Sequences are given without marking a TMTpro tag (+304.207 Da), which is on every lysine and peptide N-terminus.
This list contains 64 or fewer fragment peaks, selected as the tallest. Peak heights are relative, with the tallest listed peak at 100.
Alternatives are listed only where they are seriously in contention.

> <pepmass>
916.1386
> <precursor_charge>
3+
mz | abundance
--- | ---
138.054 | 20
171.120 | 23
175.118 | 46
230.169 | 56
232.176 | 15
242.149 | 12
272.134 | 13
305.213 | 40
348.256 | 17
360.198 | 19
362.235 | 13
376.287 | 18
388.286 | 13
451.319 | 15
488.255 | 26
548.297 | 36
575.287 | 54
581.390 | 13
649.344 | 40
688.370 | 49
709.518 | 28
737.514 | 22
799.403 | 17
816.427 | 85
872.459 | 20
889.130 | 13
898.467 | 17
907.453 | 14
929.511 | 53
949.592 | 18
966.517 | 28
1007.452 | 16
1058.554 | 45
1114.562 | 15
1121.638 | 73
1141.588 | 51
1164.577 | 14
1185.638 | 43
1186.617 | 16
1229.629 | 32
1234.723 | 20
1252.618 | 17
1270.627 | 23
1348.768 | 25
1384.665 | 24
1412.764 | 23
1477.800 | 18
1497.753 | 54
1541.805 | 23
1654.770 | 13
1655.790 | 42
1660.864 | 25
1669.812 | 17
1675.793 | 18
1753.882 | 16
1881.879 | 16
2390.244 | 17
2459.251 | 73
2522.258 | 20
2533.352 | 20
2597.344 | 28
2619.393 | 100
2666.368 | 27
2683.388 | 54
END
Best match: KM(+15.99)EGDLNEM(+15.99)EIQLSQANR
ID confidence: firm, 99%
Formula: C101[13C]14H194N28[15N]4O40S2
Theoretical neutral mass: 2745.3923 Da
Precursor mass error: +0.6 ppm
Matched intensity: 50%
Bond coverage: 13 of 17
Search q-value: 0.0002
Neutral mass: 2745.394 Da
Assigned peaks: y1 at 175.12 | y3 at 360.20 | y4 at 488.26 | y5 at 575.29 | y6 at 688.37 | y7 at 816.43 | y8 at 929.51 | y9 at 1058.55 | b1 at 737.51 | b5 at 1185.64 | b7 at 1412.76 | b8 at 1541.81 | b16^2 at 1229.63 | y2-NH3 at 272.13 | y7-NH3 at 799.40 | y10-CH4SO at 1141.59 | y11-CH4SO at 1270.63 | y13-CH4SO at 1497.75 | y15-CH4SO at 1669.81 | b3-CH4SO at 949.59 | b5-CH4SO at 1121.64 | b6-CH4SO at 1234.72 | b7-CH4SO at 1348.77 | b8-CH4SO at 1477.80 | b10-CH4SO at 1753.88 | a1 at 709.52 | cleaved tag at 305.21

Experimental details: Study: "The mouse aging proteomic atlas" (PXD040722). Species: Mus musculus. Digest: trypsin. The mass spectrometer used for acquisition was Orbitrap Fusion Lumos.